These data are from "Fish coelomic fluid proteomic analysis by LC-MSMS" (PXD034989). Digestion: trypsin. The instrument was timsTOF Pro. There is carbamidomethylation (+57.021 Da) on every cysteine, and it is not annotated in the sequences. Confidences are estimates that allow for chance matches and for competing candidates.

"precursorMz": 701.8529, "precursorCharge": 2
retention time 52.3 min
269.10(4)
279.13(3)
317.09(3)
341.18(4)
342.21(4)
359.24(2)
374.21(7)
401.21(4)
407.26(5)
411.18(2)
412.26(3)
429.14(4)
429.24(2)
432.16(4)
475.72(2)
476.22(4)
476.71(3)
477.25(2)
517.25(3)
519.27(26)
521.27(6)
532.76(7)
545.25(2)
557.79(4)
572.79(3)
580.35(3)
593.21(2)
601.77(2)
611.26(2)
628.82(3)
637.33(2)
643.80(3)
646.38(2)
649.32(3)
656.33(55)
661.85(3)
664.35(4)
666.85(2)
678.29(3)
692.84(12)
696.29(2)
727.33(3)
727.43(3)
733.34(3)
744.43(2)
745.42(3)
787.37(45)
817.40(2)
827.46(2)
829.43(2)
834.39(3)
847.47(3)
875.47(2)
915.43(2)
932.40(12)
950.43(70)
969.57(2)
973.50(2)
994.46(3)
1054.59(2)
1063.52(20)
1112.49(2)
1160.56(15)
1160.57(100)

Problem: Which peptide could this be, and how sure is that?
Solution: ELPIYMHCLAR, high, 99%

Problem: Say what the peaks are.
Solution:
* 359.24 = y3
* 519.27 = y4
* 656.33 = y5
* 787.37 = y6
* 950.43 = y7
* 475.72 = y7^2
* 1063.52 = y8
* 1160.57 = y9
* 637.33 = y10^2
* 342.21 = y3-NH3
* 628.82 = y10-NH3^2
* 692.84 = precursor-H2O^2
* 374.21 = PIY internal
* 411.18 = HCL internal
* 429.14 = MHC internal

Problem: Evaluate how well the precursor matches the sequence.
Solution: The calculated m/z is 701.8521, so the error is +1.1 ppm.

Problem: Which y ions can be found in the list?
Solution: y3, y4, y5, y6, y7, y8, y9 and y10.

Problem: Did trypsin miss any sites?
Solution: No missed sites.